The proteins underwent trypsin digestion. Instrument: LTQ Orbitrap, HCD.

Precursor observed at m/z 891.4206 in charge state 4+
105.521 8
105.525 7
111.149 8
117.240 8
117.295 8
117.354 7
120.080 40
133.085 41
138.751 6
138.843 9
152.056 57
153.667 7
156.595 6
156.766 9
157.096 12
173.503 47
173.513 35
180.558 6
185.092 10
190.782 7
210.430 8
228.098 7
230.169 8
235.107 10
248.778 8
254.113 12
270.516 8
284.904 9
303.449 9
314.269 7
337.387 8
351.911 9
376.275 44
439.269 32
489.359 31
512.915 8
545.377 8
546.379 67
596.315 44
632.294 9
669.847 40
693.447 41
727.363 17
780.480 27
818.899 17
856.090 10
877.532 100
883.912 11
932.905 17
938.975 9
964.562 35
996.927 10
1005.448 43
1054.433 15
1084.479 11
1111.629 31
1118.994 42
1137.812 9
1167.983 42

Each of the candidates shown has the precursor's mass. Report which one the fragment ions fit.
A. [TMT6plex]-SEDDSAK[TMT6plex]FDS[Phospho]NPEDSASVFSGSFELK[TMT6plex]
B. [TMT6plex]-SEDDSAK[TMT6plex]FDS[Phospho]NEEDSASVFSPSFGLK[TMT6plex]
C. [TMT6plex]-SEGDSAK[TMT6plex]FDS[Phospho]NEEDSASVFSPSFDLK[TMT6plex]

Best fit: B

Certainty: 0.95
What each peak is: 120.08 immonium F; 157.10 internal-SP-CO; 185.09 internal-SP; 230.17 cleaved tag; 235.11 internal-FS; 376.28 y1; 439.27 y6²⁺; 489.36 y2; 546.38 y3; 596.32 b7²⁺; 669.85 b8²⁺; 693.45 y4; 727.36 b9²⁺; 780.48 y5; 818.90 b11-H3PO4²⁺; 877.53 y6; 964.56 y7; 996.93 b13²⁺; 1005.45 b14-H3PO4²⁺; 1054.43 b14²⁺; 1084.48 b16-H3PO4²⁺; 1111.63 y8; 1167.98 b17-H2O²⁺